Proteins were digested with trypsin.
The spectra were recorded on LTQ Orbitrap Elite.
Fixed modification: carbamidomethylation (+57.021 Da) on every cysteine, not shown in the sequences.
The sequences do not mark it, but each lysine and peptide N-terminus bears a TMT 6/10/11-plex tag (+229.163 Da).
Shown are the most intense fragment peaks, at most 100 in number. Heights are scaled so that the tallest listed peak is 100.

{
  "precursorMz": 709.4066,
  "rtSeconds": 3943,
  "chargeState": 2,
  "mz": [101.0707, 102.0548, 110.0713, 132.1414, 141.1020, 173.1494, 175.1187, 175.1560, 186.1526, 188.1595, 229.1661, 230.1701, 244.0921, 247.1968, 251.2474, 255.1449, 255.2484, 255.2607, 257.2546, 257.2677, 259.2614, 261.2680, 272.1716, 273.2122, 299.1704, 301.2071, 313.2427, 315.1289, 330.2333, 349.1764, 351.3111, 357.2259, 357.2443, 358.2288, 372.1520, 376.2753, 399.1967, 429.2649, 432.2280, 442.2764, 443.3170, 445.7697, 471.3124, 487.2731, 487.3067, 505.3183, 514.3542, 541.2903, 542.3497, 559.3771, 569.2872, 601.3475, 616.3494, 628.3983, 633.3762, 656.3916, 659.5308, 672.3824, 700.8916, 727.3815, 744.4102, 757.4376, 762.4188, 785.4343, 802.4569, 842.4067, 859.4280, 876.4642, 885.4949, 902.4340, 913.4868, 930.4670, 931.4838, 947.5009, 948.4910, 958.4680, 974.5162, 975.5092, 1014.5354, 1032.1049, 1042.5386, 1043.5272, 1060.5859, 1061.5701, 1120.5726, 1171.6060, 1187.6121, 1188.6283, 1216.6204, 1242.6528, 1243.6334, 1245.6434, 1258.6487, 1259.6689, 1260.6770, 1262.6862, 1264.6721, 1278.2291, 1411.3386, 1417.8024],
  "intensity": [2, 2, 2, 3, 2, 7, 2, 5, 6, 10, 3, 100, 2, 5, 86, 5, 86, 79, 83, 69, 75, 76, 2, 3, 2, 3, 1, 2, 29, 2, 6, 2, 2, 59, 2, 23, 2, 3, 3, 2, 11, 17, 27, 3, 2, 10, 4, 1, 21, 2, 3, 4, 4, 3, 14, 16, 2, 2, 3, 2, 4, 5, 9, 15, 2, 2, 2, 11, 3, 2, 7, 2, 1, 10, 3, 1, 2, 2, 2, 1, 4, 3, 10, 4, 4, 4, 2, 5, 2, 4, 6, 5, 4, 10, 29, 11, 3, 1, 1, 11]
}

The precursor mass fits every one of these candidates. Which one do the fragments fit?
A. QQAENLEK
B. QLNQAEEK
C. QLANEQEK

Candidate C. Matched b and y ions by option: 6 for A, 8 for B and 14 for C.

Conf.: 99%
Fragment annotation: {"230.1701": "cleaved tag", "358.2288": "b1+", "330.2333": "a1+", "471.3124": "b2+", "376.2753": "y1+", "542.3497": "b3+", "656.3916": "b4+", "785.4343": "b5+", "633.3762": "y3+", "876.4642": "y5+", "443.3170": "a2+", "1417.8024": "prec+", "505.3183": "y2+", "1060.5859": "y7+", "947.5009": "y6+", "762.4188": "y4+", "913.4868": "b6+", "757.4376": "a5+", "1042.5386": "b7+", "616.3494": "y3-NH3+", "744.4102": "y4-H2O+", "514.3542": "a3+", "628.3983": "a4+", "885.4949": "a6+", "700.8916": "prec-NH3++", "930.4670": "y6-NH3+", "859.4280": "y5-NH3+", "1014.5354": "a7+", "101.0707": "imm(Q)", "299.1704": "int LAN", "487.3067": "y2-H2O+", "372.1520": "int NEQ", "102.0548": "imm(E)", "315.1289": "int ANE"}